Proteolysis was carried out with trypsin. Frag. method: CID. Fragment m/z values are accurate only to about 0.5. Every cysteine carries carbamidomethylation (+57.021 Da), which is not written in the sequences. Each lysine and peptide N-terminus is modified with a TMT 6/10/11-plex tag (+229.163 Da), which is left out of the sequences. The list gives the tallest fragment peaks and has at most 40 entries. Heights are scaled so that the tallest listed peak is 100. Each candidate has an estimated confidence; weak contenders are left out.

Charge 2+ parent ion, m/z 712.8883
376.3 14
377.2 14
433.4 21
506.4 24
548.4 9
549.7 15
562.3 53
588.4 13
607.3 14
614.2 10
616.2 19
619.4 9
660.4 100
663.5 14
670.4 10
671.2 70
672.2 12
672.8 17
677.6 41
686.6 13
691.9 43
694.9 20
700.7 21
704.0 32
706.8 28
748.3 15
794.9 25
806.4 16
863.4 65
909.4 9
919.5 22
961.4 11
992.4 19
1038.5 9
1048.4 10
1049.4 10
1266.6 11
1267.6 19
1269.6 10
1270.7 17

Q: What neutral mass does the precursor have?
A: Neutral mass: 1423.762 Da; formula: (m/z − 1.00728) × 2.

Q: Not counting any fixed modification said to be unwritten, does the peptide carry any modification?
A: No, none.

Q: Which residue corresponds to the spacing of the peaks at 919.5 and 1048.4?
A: gap=128.9; residue=glutamate (E); residue mass=129.0

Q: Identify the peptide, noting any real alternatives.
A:
1. FELEDEGK (confident)

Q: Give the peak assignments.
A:
- y1, 376.3
- y2, 433.4
- b2, 506.4
- y3, 562.3
- b3, 619.4
- y4, 677.6
- precursor-H2O++, 704.0
- b4, 748.3
- y5, 806.4
- b5, 863.4
- y6, 919.5
- b6, 992.4
- y7, 1048.4
- b7, 1049.4

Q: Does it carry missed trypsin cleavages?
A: No site was missed.

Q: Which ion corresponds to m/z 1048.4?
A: m/z 1048.4 = y7; the last 7 residues (ELEDEGK), charge 1+.